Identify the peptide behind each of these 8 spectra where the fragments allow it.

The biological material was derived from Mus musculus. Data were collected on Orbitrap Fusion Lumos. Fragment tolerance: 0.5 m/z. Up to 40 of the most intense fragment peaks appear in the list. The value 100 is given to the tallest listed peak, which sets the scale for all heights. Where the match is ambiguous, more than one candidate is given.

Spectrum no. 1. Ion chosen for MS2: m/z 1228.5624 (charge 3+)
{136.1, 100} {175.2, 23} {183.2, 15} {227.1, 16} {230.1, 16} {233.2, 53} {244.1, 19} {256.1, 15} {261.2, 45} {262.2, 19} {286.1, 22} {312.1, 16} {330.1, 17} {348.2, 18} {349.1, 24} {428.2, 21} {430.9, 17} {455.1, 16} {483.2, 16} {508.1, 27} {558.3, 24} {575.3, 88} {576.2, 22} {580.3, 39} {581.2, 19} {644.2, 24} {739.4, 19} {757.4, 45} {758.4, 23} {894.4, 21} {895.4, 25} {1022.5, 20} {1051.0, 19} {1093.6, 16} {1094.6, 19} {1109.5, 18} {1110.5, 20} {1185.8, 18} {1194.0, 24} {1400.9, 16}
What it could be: no confident match
Neutral mass: 3682.665 Da

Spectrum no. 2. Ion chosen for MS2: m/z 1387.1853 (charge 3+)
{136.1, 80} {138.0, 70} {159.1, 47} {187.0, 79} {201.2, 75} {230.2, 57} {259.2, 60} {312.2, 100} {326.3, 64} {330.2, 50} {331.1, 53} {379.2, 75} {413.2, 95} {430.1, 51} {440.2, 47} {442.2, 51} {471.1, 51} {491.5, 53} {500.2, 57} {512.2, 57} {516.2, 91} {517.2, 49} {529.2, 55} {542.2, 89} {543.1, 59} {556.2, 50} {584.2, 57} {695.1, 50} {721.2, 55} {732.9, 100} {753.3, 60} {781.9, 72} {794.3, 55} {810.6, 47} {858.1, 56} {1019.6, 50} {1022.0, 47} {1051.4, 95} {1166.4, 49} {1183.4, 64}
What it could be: no confident match
Neutral mass: 4158.534 Da

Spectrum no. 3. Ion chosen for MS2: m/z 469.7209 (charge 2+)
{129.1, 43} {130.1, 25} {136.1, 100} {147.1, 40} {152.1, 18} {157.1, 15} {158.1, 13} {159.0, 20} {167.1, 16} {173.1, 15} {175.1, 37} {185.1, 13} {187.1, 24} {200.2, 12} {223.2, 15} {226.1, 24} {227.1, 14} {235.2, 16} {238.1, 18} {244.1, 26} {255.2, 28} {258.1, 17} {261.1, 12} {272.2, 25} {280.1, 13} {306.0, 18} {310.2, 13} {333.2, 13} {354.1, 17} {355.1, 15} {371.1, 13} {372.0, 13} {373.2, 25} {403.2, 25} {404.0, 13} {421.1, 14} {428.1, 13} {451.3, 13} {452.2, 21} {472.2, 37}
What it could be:
1. RS(ph)WPSPK isolated at M+1	85%
2. SPAIEVS(ph)R	10%
More than one peptide fits the precursor and some of the fragments.
Neutral mass: 937.427 Da (M+1 peak)
Identified fragments (top candidate):
129.1,a_1
147.1,y_1
159.0,immonium W
226.1,b_2-H3PO4 or y_2-H2O
244.1,y_2
306.0,b_2-H2O
428.1,y_4

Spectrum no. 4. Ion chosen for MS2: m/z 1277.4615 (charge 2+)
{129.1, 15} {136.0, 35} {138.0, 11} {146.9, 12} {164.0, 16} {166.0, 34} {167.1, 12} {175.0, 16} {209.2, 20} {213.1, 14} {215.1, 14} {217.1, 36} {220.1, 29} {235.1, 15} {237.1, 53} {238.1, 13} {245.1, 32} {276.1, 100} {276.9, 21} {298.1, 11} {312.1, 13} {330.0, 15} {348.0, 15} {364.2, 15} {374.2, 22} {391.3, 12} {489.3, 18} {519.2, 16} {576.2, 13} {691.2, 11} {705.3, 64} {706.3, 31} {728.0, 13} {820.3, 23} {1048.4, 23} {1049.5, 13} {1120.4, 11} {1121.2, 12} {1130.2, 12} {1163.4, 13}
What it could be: none found
Neutral mass: 2552.908 Da

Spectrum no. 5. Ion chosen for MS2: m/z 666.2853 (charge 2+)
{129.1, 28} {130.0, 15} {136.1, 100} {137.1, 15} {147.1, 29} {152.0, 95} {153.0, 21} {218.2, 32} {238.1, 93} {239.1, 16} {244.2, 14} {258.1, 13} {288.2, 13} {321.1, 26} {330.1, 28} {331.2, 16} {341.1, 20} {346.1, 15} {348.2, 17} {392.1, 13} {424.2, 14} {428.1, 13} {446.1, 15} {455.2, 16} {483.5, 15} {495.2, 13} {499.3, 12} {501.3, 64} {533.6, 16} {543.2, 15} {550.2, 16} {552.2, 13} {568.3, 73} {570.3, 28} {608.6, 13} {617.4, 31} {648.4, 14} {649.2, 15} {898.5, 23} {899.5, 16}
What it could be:
1. S(ph)PATVKS(ph)PGEAK	95%
Protein: Neurofilament heavy polypeptide (Nefh, P19246)
Neutral mass: 1330.556 Da
Identified fragments:
129.1,y_1-H2O
147.1,y_1
218.2,y_2
238.1,b_3-H3PO4
501.3,y_5
570.3,y_6-H3PO4
617.4,precursor-H3PO4^2+
898.5,y_9-H3PO4
899.5,y_9-H3PO4 isotope

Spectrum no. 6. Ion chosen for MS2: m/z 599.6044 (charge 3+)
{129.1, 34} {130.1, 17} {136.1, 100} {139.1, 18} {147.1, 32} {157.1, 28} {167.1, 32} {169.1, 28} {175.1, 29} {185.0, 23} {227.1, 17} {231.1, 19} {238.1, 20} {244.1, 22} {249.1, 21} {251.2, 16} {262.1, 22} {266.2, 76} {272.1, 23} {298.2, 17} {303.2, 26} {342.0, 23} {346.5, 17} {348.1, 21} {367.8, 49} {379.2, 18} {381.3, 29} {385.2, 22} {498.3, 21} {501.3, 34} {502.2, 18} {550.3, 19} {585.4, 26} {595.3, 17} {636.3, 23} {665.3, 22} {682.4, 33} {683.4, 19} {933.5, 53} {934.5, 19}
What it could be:
1. KGSDGAS(ph)PPAS(ph)PSIIPR	70%
2. KGS(ph)DGASPPAS(ph)PSIIPR	10%
Positional isomers that this scan does not fully resolve.
Protein: Mitogen-activated protein kinase kinase kinase 10 (Map3k10, Q66L42)
Neutral mass: 1795.791 Da
Identified fragments (top candidate):
157.1,y_1-H2O
169.1,b_2-NH3
175.1,y_1
272.1,y_2
385.2,y_3
498.3,y_4
585.4,y_5
665.3,b_7-H2O or y_6-NH3
682.4,y_6
683.4,y_6 isotope

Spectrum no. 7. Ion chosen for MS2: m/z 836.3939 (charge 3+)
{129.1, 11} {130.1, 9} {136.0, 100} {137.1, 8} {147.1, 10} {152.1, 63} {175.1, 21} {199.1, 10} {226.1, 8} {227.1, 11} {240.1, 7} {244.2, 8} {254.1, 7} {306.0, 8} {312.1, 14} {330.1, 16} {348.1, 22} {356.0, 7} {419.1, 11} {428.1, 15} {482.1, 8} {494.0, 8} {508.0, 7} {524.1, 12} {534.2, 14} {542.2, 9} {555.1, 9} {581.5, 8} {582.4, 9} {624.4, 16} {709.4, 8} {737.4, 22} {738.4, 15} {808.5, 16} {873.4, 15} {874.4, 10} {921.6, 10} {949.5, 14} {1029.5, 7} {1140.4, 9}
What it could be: unidentified
Neutral mass: 2506.160 Da

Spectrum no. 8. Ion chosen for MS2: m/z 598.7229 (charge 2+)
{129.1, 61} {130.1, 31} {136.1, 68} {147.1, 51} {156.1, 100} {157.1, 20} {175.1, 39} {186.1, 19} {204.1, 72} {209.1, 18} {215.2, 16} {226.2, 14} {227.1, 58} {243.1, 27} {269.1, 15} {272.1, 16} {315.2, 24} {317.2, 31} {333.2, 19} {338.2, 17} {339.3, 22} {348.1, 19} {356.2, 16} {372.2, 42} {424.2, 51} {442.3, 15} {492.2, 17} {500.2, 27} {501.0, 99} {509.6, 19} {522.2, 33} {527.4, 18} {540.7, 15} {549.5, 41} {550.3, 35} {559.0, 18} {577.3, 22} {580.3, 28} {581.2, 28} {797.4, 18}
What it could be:
1. RS(ph)ES(ph)PFEGK	99%
Protein: Microtubule-associated protein 1B (Map1b, P14873)
Neutral mass: 1195.431 Da
Identified fragments:
129.1,a_1
147.1,y_1
186.1,y_2-H2O
204.1,y_2
226.2,b_2-H3PO4
315.2,y_3-H2O
333.2,y_3
522.2,b_4-H3PO4
549.5,precursor-H3PO4^2+
577.3,y_5